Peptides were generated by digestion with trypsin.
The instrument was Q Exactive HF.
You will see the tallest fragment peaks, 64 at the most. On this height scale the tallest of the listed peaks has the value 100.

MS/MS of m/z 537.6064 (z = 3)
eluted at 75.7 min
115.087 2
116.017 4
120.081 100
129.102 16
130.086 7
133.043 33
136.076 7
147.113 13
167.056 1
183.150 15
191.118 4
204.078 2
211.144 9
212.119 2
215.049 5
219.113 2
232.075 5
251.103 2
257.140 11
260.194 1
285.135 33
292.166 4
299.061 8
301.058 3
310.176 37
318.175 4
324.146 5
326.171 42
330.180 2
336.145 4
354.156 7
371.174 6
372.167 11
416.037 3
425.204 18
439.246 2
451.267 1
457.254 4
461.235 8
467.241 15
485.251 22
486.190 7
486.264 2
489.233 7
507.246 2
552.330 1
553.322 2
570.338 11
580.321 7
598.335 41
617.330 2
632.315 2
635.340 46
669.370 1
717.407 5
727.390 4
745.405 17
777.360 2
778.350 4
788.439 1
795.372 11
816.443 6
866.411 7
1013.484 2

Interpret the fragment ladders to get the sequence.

Precursor m/z 537.6064 at 3+ works out to 1609.797 Da neutral mass.

y series read C-terminus first; origin at water plus a proton (19.018):
y1 147.113: +128.095 = K
y2 310.176: +163.063 = Y
y3 425.204: +115.028 = D
y5 635.340: +210.136 = maybe L/I + P; order not shown
y6 795.372: +160.032 = C(+57.02)
y7 866.411: +71.039 = A
y8 1013.484: +147.073 = F
Going from the last y ion to the whole peptide (MH+): 597.32 = a gap, left open

Series: b; read from: N-terminus; start: a proton (1.007):
b2 285.135: +284.128 = maybe F + H; order not shown
b3 372.167: +87.032 = S
b4 485.251: +113.084 = L/I
b5 598.335: +113.084 = L/I
b6 745.405: +147.070 = F
b7 816.443: +71.038 = A

Putting the steps together: <284.128>SLLFAC[+57.0215]<210.136>DYK. This is not a full sequence. Leu and Ile weigh the same, so both are written L.

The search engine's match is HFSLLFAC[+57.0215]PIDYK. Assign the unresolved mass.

- HF: calculated 284.127, observed 284.128
- PI: calculated 210.137, observed 210.136
Calculated mass 1609.796 Da; observed 1609.797 Da.

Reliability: 0.99
Assigned peaks: F immonium = 120.081, y1-H2O = 129.102, y1-NH3 = 130.086, C(cam) immonium = 133.043, Y immonium = 136.076, y1 = 147.113, int(PI-CO) = 183.150, int(FA-CO) = 191.118, int(AC[+57.0215]-CO) = 204.078, int(PI) = 211.144, int(FA) = 219.113, int(AC[+57.0215]) = 232.075, a2 = 257.140, b2 = 285.135, y2-H2O = 292.166, y2 = 310.176, y5++ = 318.175, int(PID) = 326.171, b3-H2O = 354.156, int(C[+57.0215]PI) = 371.174, b3 = 372.167, y3 = 425.204, a4 = 457.254, b4-H2O = 467.241, b4 = 485.251, int(PIDY) = 489.233, y8++ = 507.246, a5 = 570.338, b5-H2O = 580.321, b5 = 598.335, y5-H2O = 617.330, y5 = 635.340, a6 = 717.407, b6-H2O = 727.390, b6 = 745.405, y6-H2O = 777.360, y6-NH3 = 778.350, y6 = 795.372, b7 = 816.443, y7 = 866.411, y8 = 1013.484